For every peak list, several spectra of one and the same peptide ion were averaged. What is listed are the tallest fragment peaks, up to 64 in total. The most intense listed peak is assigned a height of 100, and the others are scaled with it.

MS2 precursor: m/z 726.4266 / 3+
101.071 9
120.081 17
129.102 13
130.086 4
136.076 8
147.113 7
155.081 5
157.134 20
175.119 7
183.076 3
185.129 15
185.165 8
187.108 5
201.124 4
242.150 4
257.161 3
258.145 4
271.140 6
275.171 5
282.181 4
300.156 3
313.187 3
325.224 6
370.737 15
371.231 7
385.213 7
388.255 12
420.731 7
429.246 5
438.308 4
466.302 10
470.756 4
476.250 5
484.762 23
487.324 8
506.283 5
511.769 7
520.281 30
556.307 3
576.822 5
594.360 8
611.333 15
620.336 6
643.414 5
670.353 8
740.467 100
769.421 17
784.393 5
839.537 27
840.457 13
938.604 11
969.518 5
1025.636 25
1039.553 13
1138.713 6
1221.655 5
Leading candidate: ALDKQNVAQALSVVPGVVLQK
Certainty: almost certain
Other possibilities: -
Elemental formula: C97H169N27O29
Calculated mass: 2176.2580 Da
Backbone bonds with an ion: 17 of 20
Order not fixed by the main ion series: A1-L2, K4-Q5, G16-V17
Peaks accounted for:
101.071 9 imm. Q
120.081 17 unassigned
129.102 13 y_1-H2O
130.086 4 y_1-NH3
136.076 8 unassigned
147.113 7 y_1
155.081 5 int(PG)
157.134 20 a_2
175.119 7 unassigned
183.076 3 unassigned
185.129 15 b_2
185.165 8 unassigned
187.108 5 int(SV)
201.124 4 int(LS)
242.150 4 int(LQ)
257.161 3 y_2-H2O
258.145 4 y_2-NH3
271.140 6 int(AQA)
275.171 5 y_2
282.181 4 unassigned
300.156 3 b_3
313.187 3 int(QAL)
325.224 6 unassigned
370.737 15 y_7++
371.231 7 y_3-NH3
385.213 7 b_7++
388.255 12 y_3
420.731 7 b_8++
429.246 5 unassigned
438.308 4 unassigned
466.302 10 int(PGVVL)
470.756 4 unassigned
476.250 5 b_9-NH3++
484.762 23 b_9++
487.324 8 y_4
506.283 5 unassigned
511.769 7 b_10-NH3++
520.281 30 b_10++
556.307 3 b_5
576.822 5 b_11++
594.360 8 int(PGVVLQ)
611.333 15 b_12-H2O++
620.336 6 b_12++
643.414 5 y_6
670.353 8 b_6
740.467 100 y_7
769.421 17 b_7
784.393 5 unassigned
839.537 27 y_8
840.457 13 b_8
938.604 11 y_9
969.518 5 unassigned
1025.636 25 y_10
1039.553 13 b_10
1138.713 6 y_11
1221.655 5 b_12-H2O

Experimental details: In terms of species, the sample is from Escherichia coli. The data were collected using HCD fragmentation.